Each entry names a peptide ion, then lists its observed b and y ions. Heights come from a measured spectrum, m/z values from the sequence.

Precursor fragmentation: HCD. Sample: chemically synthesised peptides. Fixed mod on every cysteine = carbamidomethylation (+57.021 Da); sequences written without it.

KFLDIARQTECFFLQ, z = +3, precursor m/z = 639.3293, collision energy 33
[147.076 100] y1
[260.160 29] y2
[276.171 3] b2
[389.255 2] b3
[407.229 1] y3
[486.785 1] b8(2+)
[504.282 5] b4
[537.309 2] b9(2+)
[601.830 9] b10(2+)
[617.366 2] b5
[681.845 32] b11(2+)
[688.403 1] b6
[755.380 32] b12(2+)
[820.909 2] y13(2+)
[828.914 16] b13(2+)
[844.504 1] b7
[885.456 3] b14(2+)
[972.562 1] b8
[1073.610 1] b9
[1202.653 2] b10
[1362.683 1] b11
[1509.752 1] b12

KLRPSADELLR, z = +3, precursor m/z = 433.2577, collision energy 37
[175.119 44] y1
[199.647 1] b3(2+)
[288.203 21] y2
[291.690 1] b5(2+)
[384.722 1] b7(2+)
[398.287 2] b3
[401.287 29] y3
[450.743 9] y8(2+)
[528.793 18] y9(2+)
[530.330 35] y4
[585.336 100] y10(2+)
[645.357 19] y5
[653.409 2] b6
[716.394 7] y6
[768.436 6] b7
[803.426 10] y7
[897.479 3] b8
[900.479 45] y8

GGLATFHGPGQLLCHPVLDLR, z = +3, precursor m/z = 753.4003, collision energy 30
[175.119 6] y1
[228.134 10] b3
[288.203 100] y2
[299.171 4] b4
[356.721 5] y6(2+)
[400.219 3] b5
[403.230 1] y3
[425.251 10] y7(2+)
[505.266 3] y8(2+)
[512.254 3] b11(2+)
[516.314 3] y4
[547.287 2] b6
[561.808 1] y9(2+)
[568.796 4] b12(2+)
[615.382 3] y5
[618.350 1] y10(2+)
[684.346 13] b7
[705.353 1] b14(2+)
[710.890 1] y12(2+)
[712.435 52] y6
[741.368 7] b8
[759.417 11] y13(2+)
[773.883 10] b15(2+)
[787.927 29] y14(2+)
[822.409 2] b16(2+)
[838.421 1] b9
[849.494 12] y7
[856.457 24] y15(2+)
[871.943 3] b17(2+)
[895.442 3] b10
[928.485 3] b18(2+)
[929.991 7] y16(2+)
[980.515 7] y17(2+)
[985.999 44] b19(2+)
[1009.525 13] y8
[1016.033 3] y18(2+)
[1023.501 7] b11
[1122.609 6] y9
[1136.585 7] b12
[1235.693 2] y10
[1249.669 6] b13
[1409.699 6] b14
[1546.758 2] b15

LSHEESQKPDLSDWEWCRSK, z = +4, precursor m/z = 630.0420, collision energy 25
[147.113 23] y1
[201.123 19] b2
[338.182 13] b3
[368.682 18] y5(2+)
[467.225 11] b4
[470.230 14] b8(2+)
[526.243 62] y7(2+)
[526.905 19] y12(3+)
[550.277 12] y4
[576.270 9] b10(2+)
[596.267 15] b5
[612.290 22] y14(3+)
[641.300 9] y15(3+)
[683.814 11] y10(2+)
[684.314 32] y16(3+)
[727.329 25] y17(3+)
[733.842 44] b13(2+)
[736.356 22] y5
[773.015 53] y18(3+)
[789.854 100] y12(2+)
[802.026 28] y19(3+)
[811.358 21] b7
[826.881 16] b14(2+)
[891.402 8] b15(2+)

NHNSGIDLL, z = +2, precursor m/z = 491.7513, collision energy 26
[132.102 21] y1
[245.186 12] y2
[252.109 7] b2
[255.606 1] b5(2+)
[312.148 2] b6(2+)
[366.152 3] b3
[369.662 18] b7(2+)
[426.204 3] b8(2+)
[453.184 3] b4
[510.206 13] b5
[623.290 16] b6
[738.317 100] b7
[851.401 30] b8

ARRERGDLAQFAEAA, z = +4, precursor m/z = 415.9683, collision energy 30
[161.092 22] y2
[228.146 1] b2
[281.151 3] b7(3+)
[290.135 1] y3
[318.846 1] b8(3+)
[335.199 3] b5(2+)
[342.525 4] b9(3+)
[363.710 1] b6(2+)
[384.247 4] b3
[385.211 78] b10(3+)
[421.223 10] b7(2+)
[434.234 22] b11(3+)
[457.913 13] b12(3+)
[477.765 2] b8(2+)
[500.927 12] b13(3+)
[513.284 18] b9(2+)
[513.289 18] b4
[524.606 1] b14(3+)
[577.313 100] b10(2+)
[650.847 43] b11(2+)
[686.366 21] b12(2+)
[750.887 11] b13(2+)

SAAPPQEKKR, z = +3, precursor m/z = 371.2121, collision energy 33
[159.076 28] b2
[175.119 100] y1
[303.214 26] y2
[393.235 41] y6(2+)
[424.219 79] b5
[431.309 5] y3
[441.761 42] y7(2+)
[477.280 6] y8(2+)
[560.352 8] y4
[688.410 15] y5
[785.463 50] y6

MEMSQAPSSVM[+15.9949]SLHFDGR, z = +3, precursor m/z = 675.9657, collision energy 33
[175.119 12] y1
[232.140 61] y2
[261.090 100] b2
[347.167 10] y3
[392.131 8] b3
[479.163 3] b4
[489.727 2] y8(2+)
[494.236 25] y4
[539.261 4] y9(2+)
[582.777 11] y10(2+)
[626.293 11] y11(2+)
[631.295 35] y5
[674.819 86] y12(2+)
[710.338 26] y13(2+)
[744.379 13] y6
[817.883 7] y15(2+)
[831.411 32] y7
[883.403 3] y16(2+)
[978.446 17] y8
[1077.515 6] y9
[1164.547 3] y10
[1251.579 6] y11
[1348.631 16] y12